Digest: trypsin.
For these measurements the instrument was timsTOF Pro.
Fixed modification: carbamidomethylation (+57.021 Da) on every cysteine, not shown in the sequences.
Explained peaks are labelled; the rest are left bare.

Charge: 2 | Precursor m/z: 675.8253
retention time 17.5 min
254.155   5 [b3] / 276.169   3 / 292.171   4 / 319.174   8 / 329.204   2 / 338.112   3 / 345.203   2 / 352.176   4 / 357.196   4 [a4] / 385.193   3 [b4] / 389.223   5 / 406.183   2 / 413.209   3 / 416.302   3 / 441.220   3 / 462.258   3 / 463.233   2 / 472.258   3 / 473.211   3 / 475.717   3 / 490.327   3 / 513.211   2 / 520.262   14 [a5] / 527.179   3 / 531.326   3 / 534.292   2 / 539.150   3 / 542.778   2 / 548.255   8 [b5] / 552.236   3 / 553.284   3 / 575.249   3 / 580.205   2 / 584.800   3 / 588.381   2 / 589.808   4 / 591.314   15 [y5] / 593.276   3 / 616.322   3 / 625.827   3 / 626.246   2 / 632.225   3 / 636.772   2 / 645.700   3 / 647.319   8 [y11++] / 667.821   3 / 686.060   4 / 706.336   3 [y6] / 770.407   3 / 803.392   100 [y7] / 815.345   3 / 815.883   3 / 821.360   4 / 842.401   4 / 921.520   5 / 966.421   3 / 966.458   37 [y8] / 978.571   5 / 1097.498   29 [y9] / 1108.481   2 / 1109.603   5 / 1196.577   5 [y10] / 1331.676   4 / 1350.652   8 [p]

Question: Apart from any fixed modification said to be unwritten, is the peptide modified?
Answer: Modifications to report: none.

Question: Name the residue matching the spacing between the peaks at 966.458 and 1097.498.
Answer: A gap of 131.040 fits methionine (M), residue mass 131.040.

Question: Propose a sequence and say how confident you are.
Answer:
- GPVMYPDEVTSR, 0.99

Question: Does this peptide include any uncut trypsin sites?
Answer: No site was missed.

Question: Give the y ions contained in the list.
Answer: y5, y6, y7, y8, y9, y10 and y11.

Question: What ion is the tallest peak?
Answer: The annotation at m/z 803.392 is y7, which stands for the last 7 residues (PDEVTSR), charge 1+.